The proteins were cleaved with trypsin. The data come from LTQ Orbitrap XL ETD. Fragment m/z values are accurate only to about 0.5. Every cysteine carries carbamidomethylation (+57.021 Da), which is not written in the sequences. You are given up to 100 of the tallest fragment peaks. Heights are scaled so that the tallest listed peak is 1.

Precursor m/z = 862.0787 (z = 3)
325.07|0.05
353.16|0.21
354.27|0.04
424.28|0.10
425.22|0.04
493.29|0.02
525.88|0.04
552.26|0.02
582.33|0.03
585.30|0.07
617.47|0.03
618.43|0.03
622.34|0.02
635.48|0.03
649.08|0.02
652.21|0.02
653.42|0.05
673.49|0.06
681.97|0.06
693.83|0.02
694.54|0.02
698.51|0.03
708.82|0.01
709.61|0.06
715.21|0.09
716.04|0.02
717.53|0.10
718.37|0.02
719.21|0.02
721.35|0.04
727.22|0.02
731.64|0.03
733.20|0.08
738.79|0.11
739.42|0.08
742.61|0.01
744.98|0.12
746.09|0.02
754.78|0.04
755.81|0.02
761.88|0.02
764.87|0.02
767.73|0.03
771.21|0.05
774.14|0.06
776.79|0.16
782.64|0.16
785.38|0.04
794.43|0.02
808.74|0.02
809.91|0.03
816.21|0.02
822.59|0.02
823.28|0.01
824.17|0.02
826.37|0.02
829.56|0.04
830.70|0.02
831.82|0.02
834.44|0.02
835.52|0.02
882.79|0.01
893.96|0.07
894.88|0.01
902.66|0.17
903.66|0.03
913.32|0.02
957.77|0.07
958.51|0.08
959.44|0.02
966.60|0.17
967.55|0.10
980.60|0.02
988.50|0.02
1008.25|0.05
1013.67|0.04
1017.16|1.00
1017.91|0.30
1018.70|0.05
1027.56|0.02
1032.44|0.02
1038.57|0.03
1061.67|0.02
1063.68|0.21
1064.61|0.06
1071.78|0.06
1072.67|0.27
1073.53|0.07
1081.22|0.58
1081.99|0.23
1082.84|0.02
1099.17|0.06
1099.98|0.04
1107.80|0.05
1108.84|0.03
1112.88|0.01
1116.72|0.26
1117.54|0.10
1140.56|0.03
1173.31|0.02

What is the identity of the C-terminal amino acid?
R, arginine.

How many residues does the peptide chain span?
Residue count: 22.

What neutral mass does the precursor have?
Computed: 2583.214 Da. Method: (m/z − 1.00728) × 3.

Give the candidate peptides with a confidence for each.
(pyro)-QQLAQTQQELAQALHQYESACR, probability 0.99

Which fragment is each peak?
353.16: b_3, 354.27: b_3 M+1, 424.28: b_4, 425.22: b_4 M+1, 493.29: y_4, 622.34: y_5, 653.42: b_6, 681.97: y_11++, 717.53: y_12++, 744.98: y_19+++, 782.64: y_20+++, 785.38: y_6, 902.66: y_15++, 913.32: y_7, 966.60: y_16++, 1017.16: y_17++, 1038.57: b_9, 1081.22: y_18++, 1116.72: y_19++ or b_20-H2O++

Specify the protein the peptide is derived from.
Pre-mRNA-processing factor 19 (TCDM_08983, V5B6K3), residues 135 to 156.